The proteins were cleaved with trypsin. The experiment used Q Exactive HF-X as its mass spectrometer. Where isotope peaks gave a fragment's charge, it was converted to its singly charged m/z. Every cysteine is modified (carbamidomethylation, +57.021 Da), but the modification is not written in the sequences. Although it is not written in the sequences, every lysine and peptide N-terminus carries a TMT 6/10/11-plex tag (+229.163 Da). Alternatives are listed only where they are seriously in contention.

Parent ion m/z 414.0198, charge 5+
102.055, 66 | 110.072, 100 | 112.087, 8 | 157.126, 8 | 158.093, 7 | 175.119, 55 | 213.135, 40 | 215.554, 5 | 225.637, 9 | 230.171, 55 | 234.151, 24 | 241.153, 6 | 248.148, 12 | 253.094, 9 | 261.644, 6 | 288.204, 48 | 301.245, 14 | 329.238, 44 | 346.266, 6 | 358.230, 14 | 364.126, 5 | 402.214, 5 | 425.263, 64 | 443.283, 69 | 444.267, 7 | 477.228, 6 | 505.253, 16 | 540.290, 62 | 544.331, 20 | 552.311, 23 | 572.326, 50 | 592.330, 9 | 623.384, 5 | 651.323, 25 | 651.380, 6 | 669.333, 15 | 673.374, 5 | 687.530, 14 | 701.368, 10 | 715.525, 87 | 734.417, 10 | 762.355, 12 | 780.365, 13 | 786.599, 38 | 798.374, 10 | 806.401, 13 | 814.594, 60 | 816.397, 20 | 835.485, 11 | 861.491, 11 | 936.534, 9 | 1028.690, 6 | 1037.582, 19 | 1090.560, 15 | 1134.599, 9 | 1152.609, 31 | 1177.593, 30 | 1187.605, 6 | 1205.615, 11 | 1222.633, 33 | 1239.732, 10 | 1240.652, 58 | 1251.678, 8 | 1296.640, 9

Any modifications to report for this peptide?
No, none to report.

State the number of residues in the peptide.
16 amino acid residues.

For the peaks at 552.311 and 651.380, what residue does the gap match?
The match is valine (V): gap 99.069, residue mass 99.068.

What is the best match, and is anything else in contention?
#1 QHGVTHSGARPFQCVR (confident, 99%)

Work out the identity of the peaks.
{"110.072": "imm(H)", "112.087": "imm(R-NH3)", "158.093": "y1-NH3", "175.119": "y1", "230.171": "tag ion", "248.148": "b2²⁺", "358.230": "b1", "552.311": "b3", "623.384": "a4", "651.380": "b4", "734.417": "b5-H2O", "806.401": "y6", "1090.560": "y9", "1177.593": "y10", "1296.640": "y11-H2O"}